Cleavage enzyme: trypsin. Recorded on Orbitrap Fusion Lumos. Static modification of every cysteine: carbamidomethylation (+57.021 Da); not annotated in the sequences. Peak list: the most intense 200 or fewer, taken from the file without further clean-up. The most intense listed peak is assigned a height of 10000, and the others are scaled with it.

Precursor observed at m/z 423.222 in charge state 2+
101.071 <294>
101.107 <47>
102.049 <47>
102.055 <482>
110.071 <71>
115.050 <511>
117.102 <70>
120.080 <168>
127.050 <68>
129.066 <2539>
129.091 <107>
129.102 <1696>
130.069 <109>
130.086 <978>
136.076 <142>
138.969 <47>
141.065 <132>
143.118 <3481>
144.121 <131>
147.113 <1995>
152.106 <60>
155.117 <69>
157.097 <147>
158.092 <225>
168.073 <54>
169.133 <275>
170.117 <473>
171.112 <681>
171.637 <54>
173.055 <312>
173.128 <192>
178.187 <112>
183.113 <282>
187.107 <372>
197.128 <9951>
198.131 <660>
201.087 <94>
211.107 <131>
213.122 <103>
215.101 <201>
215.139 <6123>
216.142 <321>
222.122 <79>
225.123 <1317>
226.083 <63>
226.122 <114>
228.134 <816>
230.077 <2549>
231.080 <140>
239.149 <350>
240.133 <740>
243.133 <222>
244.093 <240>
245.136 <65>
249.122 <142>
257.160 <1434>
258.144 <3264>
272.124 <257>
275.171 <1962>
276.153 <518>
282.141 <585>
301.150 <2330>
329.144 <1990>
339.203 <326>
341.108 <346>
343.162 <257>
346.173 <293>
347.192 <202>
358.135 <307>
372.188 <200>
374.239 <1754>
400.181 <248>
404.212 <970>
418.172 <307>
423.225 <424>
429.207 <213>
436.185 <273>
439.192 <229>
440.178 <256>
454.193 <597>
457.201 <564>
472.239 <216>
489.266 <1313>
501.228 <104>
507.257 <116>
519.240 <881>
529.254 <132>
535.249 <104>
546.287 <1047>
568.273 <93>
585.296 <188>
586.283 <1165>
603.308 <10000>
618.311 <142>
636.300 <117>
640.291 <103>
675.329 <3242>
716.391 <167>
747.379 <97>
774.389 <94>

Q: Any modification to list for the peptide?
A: The answer is no.

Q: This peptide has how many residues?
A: Residue count: 9.

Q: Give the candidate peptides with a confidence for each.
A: AVGVDGAEK
ID confidence: 99%

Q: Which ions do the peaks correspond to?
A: Imm-K 101.11, Imm-E 102.06, y1-H2O 129.10, y1-NH3 130.09, a2 143.12, a2 M+1 144.12, y1 147.11, b2 171.11, b3 228.13, internal-DGA 244.09, y2-H2O 258.14, internal-GVD 272.12, y2 276.15, internal-GVDG 329.14, internal-VDGA 343.16, y3 347.19, y4 404.21, y5-H2O 501.23, y5 519.24, y6 618.31, y7 675.33, y8 774.39